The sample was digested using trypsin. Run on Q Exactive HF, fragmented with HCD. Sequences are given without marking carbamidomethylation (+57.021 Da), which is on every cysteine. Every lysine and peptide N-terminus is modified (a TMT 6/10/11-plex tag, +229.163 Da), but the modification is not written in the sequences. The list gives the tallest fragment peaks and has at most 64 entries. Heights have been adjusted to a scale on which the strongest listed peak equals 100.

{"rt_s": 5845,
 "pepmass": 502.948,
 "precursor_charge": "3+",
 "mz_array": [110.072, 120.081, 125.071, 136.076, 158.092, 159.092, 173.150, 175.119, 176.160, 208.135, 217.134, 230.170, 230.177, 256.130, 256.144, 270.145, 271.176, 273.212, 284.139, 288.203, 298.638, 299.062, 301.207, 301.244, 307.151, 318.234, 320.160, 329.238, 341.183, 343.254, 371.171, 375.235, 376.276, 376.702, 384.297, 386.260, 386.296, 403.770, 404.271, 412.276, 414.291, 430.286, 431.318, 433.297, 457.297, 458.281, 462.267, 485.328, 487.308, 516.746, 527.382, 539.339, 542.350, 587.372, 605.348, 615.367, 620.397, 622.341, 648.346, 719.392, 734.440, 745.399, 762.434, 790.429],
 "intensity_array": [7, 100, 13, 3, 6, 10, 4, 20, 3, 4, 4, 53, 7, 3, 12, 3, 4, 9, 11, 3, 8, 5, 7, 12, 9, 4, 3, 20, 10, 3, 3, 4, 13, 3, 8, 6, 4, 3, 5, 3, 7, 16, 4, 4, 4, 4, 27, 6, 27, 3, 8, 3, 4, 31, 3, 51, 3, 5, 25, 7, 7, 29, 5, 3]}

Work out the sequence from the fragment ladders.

The neutral mass is 1505.822 Da for the 3+ precursor at m/z 502.948.

We read the y series from the C-terminus, starting from water plus a proton (19.018):
y1 175.119: +156.101 = R
y2 288.203: +113.084 = L/I
y3 375.235: +87.032 = S
y4 462.267: +87.032 = S
y5 648.346: +186.079 = W
y6 745.399: +97.053 = P
End of the y ladder to MH+: 761.43 = a gap that this step does not resolve

b ions, from the N-terminus, starting at a proton (1.007):
b1 329.238: +328.231 = V with the terminal +229.16
b2 430.286: +101.048 = T
b3 487.308: +57.022 = G
b4 615.367: +128.059 = Q
b5 762.434: +147.067 = F

The assignment is VTGQFPWSSLR, and calculation gives its mass as 1505.819 Da. The masses do not tell L from I, so that choice is not read from the ladders.

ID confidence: very strong, 99%
Interpreted peaks:
* 120.081 = imm(F)
* 230.170 = tag ion
* 615.367 = b4
* 587.372 = a4
* 745.399 = y6
* 487.308 = b3
* 462.267 = y4
* 648.346 = y5
* 175.119 = y1
* 329.238 = b1
* 430.286 = b2
* 256.144 = int. PW-CO
* 301.244 = a1
* 284.139 = int. PW
* 159.092 = imm(W)
* 734.440 = a5
* 158.092 = y1-NH3
* 762.434 = b5
* 271.176 = y2-NH3
* 375.235 = y3
* 412.276 = b2-H2O
* 371.171 = int. PWS
* 288.203 = y2